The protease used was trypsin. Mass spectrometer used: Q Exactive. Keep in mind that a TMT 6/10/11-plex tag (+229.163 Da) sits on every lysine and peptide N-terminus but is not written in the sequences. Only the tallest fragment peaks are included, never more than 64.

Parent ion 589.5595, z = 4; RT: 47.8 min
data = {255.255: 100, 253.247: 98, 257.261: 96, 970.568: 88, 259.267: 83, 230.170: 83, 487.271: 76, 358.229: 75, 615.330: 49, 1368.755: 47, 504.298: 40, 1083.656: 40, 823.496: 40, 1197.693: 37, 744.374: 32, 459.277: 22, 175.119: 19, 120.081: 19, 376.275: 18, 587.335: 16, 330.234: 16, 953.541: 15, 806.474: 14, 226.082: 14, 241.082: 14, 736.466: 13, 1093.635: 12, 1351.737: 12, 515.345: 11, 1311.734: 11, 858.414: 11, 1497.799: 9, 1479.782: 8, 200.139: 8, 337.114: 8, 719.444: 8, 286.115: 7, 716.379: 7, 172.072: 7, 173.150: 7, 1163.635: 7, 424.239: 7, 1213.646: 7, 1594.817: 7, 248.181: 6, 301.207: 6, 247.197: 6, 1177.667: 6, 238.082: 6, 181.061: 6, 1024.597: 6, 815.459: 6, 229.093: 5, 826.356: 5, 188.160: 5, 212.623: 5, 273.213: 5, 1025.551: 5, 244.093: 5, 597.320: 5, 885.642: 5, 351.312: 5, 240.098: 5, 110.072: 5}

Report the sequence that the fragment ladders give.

Precursor record: m/z 589.5595 | charge 4+ | neutral mass 2354.209 Da.

Series: y; read from: C-terminus; start: water plus a proton (19.018):
y1 175.119: +156.101 = R
y 736.466: +561.347 = an unassigned stretch
y 823.496: +87.030 = S
y 970.568: +147.072 = F
y 1083.656: +113.088 = L/I
y 1197.693: +114.037 = N
y 1311.734: +114.041 = N
y 1368.755: +57.021 = G
y 1497.799: +129.044 = E
Beyond the last y ion, up to the whole peptide (MH+): 857.42 = an unassigned stretch

Beginning at a proton (1.007), read the b ions from the N-terminus:
b1 358.229: +357.222 = Q with the terminal +229.16
b2 487.271: +129.042 = E
b3 615.330: +128.059 = Q
b4 744.374: +129.044 = E
b5 858.414: +114.040 = N

From these steps alone: QEQENEGNNLFS[gap 561.347]R. Any L could be I.

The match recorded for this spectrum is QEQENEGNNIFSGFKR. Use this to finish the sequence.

GFK[TMT6plex] weighs 561.348, for the gap of 561.347.
Peptide mass: 2354.202 Da (calculated).

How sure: confident
Peaks accounted for: immonium F (120.081), internal GN (172.072), y1 (175.119), internal EN-18 (226.082), internal NN (229.093), intact tag (230.170), internal EN (244.093), internal GNN (286.115), a1 (330.234), b1 (358.229), a2 (459.277), b2 (487.271), y2-17 (515.345), a3 (587.335), b3-18 (597.320), b3 (615.330), a4 (716.379), y4-17 (719.444), y4 (736.466), b4 (744.374), y5-17 (806.474), y5 (823.496), b5 (858.414), y6-17 (953.541), y6 (970.568), y7 (1083.656), y8 (1197.693), y9 (1311.734), y10-17 (1351.737), y10 (1368.755), y11-18 (1479.782), y11 (1497.799), y12-17 (1594.817)